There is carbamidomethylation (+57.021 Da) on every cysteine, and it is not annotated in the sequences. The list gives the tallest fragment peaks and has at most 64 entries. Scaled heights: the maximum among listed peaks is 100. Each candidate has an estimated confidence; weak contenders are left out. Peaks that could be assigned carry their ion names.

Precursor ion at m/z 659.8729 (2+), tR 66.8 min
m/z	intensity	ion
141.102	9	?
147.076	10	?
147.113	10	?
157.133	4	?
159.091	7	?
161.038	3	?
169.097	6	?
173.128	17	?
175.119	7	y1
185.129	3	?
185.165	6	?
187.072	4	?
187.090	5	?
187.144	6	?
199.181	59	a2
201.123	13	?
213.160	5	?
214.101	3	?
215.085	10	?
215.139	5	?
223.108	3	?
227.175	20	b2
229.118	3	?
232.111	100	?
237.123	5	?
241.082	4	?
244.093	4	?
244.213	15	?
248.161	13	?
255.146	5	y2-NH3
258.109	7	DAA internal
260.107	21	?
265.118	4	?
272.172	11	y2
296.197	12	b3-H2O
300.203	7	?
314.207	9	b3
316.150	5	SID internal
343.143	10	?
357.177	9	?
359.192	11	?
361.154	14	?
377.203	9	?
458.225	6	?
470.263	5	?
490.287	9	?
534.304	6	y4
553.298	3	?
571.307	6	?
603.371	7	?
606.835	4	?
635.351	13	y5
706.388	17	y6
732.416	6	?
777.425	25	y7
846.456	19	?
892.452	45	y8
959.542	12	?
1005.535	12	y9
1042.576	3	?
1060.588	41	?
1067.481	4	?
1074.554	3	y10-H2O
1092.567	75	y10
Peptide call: LISIDAATYVPR (secure)
Formula: C60H99N15O18 | Explained intensity: 41% | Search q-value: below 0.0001 | From protein: Putative transcription enhancer protein (EHI_140650, C4M3N7) | Residues: 918-929 | Precursor neutral mass: 1317.731 Da | Order not fixed by the main ion series: Y9-V10
Looks chimeric with: CVTLNELIETK, charge 2, m/z 660.35; its peaks: y1 (147.11), y2 (248.16), b2 (260.11), b3 (361.15), y3 (377.20), y4 (490.29), y5 (603.37), y6 (732.42), y7 (846.46), y8 (959.54), y9 (1060.59)

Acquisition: The sample is from Entamoeba histolytica HM-1:IMSS. The sample: strain: HM-1:IMSS; material: trophozoites; genotype: HA-EhRacM overexpression; treatment: DSP crosslinking; medium: BIS medium; extract: anti-HA co-immunoprecipitation eluate. The peptides come from proteins digested with trypsin. Spectra were acquired on Orbitrap Fusion Lumos.